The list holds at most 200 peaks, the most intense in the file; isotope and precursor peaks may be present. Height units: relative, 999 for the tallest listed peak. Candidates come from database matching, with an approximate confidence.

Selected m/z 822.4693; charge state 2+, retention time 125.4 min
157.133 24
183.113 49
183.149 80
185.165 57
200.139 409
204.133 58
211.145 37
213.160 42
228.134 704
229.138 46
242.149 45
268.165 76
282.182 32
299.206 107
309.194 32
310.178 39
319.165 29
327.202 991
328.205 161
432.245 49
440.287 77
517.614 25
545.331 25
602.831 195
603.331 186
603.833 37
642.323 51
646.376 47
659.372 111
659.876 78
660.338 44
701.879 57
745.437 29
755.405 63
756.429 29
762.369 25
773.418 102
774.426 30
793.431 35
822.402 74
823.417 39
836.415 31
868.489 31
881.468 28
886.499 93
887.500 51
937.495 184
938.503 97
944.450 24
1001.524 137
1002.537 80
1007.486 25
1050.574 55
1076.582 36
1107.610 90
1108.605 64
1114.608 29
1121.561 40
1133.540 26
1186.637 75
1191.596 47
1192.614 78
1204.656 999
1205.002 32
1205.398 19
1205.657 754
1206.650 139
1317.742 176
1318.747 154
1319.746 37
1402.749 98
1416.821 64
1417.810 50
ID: NLVLPGIGSFTIIDGK (prob. 0.99)
Modified residues: none
Elemental formula: C76H126N18O22
Theoretical neutral mass: 1642.9294 Da
Matched intensity: 78%
Backbone bonds with an ion: 11 of 15
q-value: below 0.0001
Measured neutral mass: 1642.924 Da
Order not fixed by the main ion series: N1-L2, G8-F10, G15-K16
Identified fragments: 183.149 (int. LP-CO), 185.165 (int. LV-CO), 200.139 (a2+), 204.133 (y2+), 211.145 (int. LP), 213.160 (int. LV), 228.134 (b2+), 229.138 (b2+ iso1), 268.165 (int. LPG), 299.206 (a3+), 309.194 (b3-H2O+), 310.178 (b3-NH3+), 319.165 (y3+), 327.202 (b3+), 328.205 (b3+ iso1), 432.245 (y4+), 440.287 (b4+), 545.331 (y5+), 602.831 (y12++), 603.331 (y12++ iso1), 603.833 (y12++ iso2), 646.376 (y6+), 659.372 (y13++), 659.876 (y13++ iso1), 937.495 (y9+), 938.503 (y9+ iso1), 1050.574 (y10+), 1107.610 (y11+), 1108.605 (y11+ iso1), 1186.637 (y12-H2O+), 1204.656 (y12+), 1205.657 (y12+ iso1), 1317.742 (y13+), 1318.747 (y13+ iso1), 1319.746 (y13+ iso2), 1416.821 (y14+)

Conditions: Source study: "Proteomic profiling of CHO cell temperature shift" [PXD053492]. Taxon: Cricetulus griseus. Sample details: strain: CHO-K1 (monoclonal antibody producing); material: cells; medium: SFM-II; treatment: 37 °C (no shift). Peptides were generated by digestion with trypsin. MS instrument: Orbitrap Eclipse | fragmentation: HCD.